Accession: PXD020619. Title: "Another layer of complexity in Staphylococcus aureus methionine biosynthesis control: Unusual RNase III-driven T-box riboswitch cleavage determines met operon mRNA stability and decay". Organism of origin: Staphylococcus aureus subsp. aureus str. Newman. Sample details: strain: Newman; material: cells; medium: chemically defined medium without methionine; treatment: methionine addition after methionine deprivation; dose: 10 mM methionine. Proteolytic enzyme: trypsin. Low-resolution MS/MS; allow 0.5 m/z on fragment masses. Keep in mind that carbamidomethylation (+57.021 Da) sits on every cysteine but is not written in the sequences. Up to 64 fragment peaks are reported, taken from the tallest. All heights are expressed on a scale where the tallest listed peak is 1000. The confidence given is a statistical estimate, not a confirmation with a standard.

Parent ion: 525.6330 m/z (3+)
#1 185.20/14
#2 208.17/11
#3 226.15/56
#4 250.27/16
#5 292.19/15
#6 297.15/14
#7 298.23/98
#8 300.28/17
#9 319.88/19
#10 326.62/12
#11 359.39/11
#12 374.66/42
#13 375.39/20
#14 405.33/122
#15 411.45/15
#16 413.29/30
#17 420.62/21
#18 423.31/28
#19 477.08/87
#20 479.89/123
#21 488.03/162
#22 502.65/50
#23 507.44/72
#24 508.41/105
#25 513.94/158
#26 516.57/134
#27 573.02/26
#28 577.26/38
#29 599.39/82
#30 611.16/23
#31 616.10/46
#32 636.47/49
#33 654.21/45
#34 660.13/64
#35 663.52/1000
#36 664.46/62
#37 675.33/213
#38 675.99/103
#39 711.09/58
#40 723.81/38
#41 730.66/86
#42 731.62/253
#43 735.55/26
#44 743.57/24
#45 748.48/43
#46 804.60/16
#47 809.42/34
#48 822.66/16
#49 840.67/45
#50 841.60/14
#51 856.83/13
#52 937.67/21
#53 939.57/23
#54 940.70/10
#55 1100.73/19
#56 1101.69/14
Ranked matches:
  IK[+8.0142]GDTIVSDK[+8.0142]FEAK[+8.0142] (99%)
PTMs: a heavy SILAC label on K2, a heavy SILAC label on K10 and a heavy SILAC label on K14; Elemental formula: C51[13C]18H115N11[15N]6O23; Calculated mass: 1573.8778 Da; Error: -0.4 ppm; Bond coverage: 8 of 13; From protein: DUF5067 domain-containing protein (NWMN_0753, A0A0H3K6U8); Protein positions: 59-72; Protein's organism: Staphylococcus aureus
Interpreted peaks: 226.15 y_2; 840.67 y_7; 939.57 y_8; 663.52 y_12²⁺; 731.62 y_13²⁺; 488.03 y_13³⁺; 636.47 b_6; 937.67 b_9; 611.16 b_11²⁺; 675.33 b_12²⁺; 711.09 b_13²⁺; 405.33 b_4-NH3; 841.60 y_7+i; 940.70 y_8+i